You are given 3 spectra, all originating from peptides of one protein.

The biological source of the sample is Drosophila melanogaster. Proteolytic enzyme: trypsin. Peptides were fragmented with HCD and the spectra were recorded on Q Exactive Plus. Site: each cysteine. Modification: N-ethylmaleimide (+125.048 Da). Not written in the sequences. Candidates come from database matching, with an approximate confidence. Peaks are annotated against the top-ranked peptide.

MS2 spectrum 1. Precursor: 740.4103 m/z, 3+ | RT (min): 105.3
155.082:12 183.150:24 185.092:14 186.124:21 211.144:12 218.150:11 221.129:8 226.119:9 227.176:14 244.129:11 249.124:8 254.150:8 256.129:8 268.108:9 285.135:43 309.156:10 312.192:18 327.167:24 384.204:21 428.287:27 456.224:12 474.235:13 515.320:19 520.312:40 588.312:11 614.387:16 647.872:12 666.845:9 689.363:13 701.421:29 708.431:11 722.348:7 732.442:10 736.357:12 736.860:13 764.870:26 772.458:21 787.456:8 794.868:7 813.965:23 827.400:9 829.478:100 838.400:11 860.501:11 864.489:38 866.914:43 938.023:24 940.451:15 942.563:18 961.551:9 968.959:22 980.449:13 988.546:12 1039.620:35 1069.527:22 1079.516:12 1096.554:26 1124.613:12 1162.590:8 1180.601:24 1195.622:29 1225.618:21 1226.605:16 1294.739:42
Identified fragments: 218.15 is y2 +AK | 428.29 is y4 +PL | 515.32 is y5 +S | 614.39 is y6 +V | 701.42 is y7 +S | 772.46 is y8 +A | 829.48 is y9 +G | 942.56 is y10 +I | 1039.62 is y11 +P | 520.31 is y11++ | 1294.74 is y14 +PSA | 647.87 is y14++ | 813.97 is y17++ +FGK | 864.49 is y18++ +T | 938.02 is y19++ +F | 988.55 is y20++ +T | 244.13 is b3 +AAT | 1180.60 is b12 | 226.12 is b3-H2O | 327.17 is b4-H2O | 474.24 is b5-H2O | 722.35 is b7-H2O | 1162.59 is b12-H2O | 183.15 is internal PI-CO | 185.09 is internal PS | 186.12 is internal GK | 211.14 is internal PI | 221.13 is internal TF-CO | 249.12 is internal TF | 256.13 is internal PSA
Possible sequences: {"AATTFTFGKPSAPIGASVSPLAK": 0.99}

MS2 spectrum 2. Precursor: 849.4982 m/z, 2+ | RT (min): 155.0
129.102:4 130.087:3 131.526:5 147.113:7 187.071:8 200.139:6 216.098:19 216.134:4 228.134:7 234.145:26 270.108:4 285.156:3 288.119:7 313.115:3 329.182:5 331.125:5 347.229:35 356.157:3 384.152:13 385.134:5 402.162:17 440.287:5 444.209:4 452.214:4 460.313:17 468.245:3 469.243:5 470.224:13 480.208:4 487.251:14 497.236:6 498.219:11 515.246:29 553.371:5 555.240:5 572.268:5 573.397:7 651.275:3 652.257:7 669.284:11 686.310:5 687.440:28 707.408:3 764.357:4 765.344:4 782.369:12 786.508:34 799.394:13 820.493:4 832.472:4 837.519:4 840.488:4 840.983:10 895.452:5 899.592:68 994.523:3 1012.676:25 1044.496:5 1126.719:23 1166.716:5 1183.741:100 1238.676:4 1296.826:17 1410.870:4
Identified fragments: 147.11 is y1 +K | 234.15 is y2 +S | 347.23 is y3 +L | 460.31 is y4 +I | 573.40 is y5 +L | 687.44 is y6 +N | 786.51 is y7 +V | 899.59 is y8 +L | 1012.68 is y9 +I | 1126.72 is y10 +N | 1183.74 is y11 +G | 1296.83 is y12 +L | 1410.87 is y13 +N | 187.07 is b2 +AD | 288.12 is b3 +T | 402.16 is b4 +N | 515.25 is b5 +L | 572.27 is b6 +G | 686.31 is b7 +N | 799.39 is b8 +I | 1238.68 is b12 | 129.10 is y1-H2O | 130.09 is y1-NH3 | 216.13 is y2-H2O | 1166.72 is y11-NH3 | 270.11 is b3-H2O | 384.15 is b4-H2O | 385.13 is b4-NH3 | 497.24 is b5-H2O | 498.22 is b5-NH3 | 555.24 is b6-NH3 | 669.28 is b7-NH3 | 782.37 is b8-NH3 | 895.45 is b9-NH3 | 994.52 is b10-NH3 | 487.25 is a5 | 840.49 is p-H2O++ | 840.98 is p-NH3++ | 200.14 is internal NL-CO | 216.10 is internal TN | 228.13 is internal NL | 285.16 is internal NLG | 313.12 is internal DTN-H2O | 329.18 is internal TNL | 331.13 is internal DTN | 440.29 is internal NILV | 444.21 is internal DTNL
Possible sequences: {"ADTNLGNILVNLILSK": 0.99}

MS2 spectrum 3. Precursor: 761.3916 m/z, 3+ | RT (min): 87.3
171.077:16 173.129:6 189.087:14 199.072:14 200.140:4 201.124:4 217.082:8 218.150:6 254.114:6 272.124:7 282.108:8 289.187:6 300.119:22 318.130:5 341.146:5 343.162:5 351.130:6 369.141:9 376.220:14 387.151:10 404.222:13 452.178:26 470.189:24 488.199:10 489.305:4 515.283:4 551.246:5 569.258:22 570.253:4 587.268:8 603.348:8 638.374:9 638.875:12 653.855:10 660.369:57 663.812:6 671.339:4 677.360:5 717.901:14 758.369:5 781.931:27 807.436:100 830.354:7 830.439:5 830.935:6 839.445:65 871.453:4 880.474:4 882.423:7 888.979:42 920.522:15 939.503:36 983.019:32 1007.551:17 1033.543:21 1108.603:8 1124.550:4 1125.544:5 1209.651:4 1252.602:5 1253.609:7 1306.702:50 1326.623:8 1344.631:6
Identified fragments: 218.15 is y2 +AK | 289.19 is y3 +A | 376.22 is y4 +S | 489.31 is y5 +I | 603.35 is y6 +N | 660.37 is y7 +G | 807.44 is y8 +F | 404.22 is y8++ | 920.52 is y9 +I | 1007.55 is y10 +S | 1108.60 is y11 +T | 1209.65 is y12 +T | 1306.70 is y13 +P | 653.86 is y13++ | 717.90 is y14++ +K | 781.93 is y16++ +GA | 839.45 is y17++ +D | 888.98 is y18++ +V | 939.50 is y19++ +T | 983.02 is y20++ +S | 1033.54 is y21++ +T | 217.08 is b2 +ES | 318.13 is b3 +T | 200.14 is y2-H2O | 201.12 is y2-NH3 | 830.44 is y17-H2O++ | 830.94 is y17-NH3++ | 880.47 is y18-NH3++ | 199.07 is b2-H2O | 300.12 is b3-H2O | 387.15 is b4-H2O | 488.20 is b5-H2O | 587.27 is b6-H2O | 830.35 is b9-H2O | 1344.63 is b14-H2O | 189.09 is a2 | 272.12 is internal VDG | 343.16 is internal VDGA
Possible sequences: {"ESTSTVDGAKPTTSIFGNISAAK": 0.99}

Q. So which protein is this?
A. Nuclear pore complex protein Nup50 (Nup50, Q7K0D8).

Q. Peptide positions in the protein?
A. ESTSTVDGAKPTTSIFGNISAAK (149-171), AATTFTFGKPSAPIGASVSPLAK (272-294), ADTNLGNILVNLILSK (499-514).

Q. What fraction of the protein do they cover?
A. Of the 564 residues in the protein, the peptides cover 62, or 11%.